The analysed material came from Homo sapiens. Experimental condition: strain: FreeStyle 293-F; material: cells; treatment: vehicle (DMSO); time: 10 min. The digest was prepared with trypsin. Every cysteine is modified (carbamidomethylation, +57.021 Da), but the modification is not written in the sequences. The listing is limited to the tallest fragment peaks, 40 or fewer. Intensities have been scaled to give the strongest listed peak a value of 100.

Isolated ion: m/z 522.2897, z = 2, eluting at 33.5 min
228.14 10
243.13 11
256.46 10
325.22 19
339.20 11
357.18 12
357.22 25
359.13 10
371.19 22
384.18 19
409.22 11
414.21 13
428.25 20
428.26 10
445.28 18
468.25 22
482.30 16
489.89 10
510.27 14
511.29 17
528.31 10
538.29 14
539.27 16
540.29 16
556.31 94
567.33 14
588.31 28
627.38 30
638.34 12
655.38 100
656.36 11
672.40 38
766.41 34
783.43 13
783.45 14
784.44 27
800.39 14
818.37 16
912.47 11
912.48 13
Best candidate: KLDAQVQEL
Confidence: 0.99
Next best: none
Elemental formula: C45H78N12O16; Precursor error: -1.0 ppm; Explained intensity: 53%; Cleavages seen: 6 of 8; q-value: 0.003; Observed mass: 1042.565 Da; Peptide ends: one end was not made by the enzyme
Fragment annotation: 243.13 -> y(2)-H2O; 339.20 -> b(3)-H2O; 357.18 -> int VQE; 357.22 -> b(3); 371.19 -> y(3)-H2O; 428.25 -> b(4); 528.31 -> a(5); 538.29 -> b(5)-H2O; 539.27 -> b(5)-NH3; 556.31 -> b(5); 627.38 -> a(6); 638.34 -> b(6)-NH3; 655.38 -> b(6); 766.41 -> b(7)-NH3; 783.43 -> b(7); 912.48 -> b(8)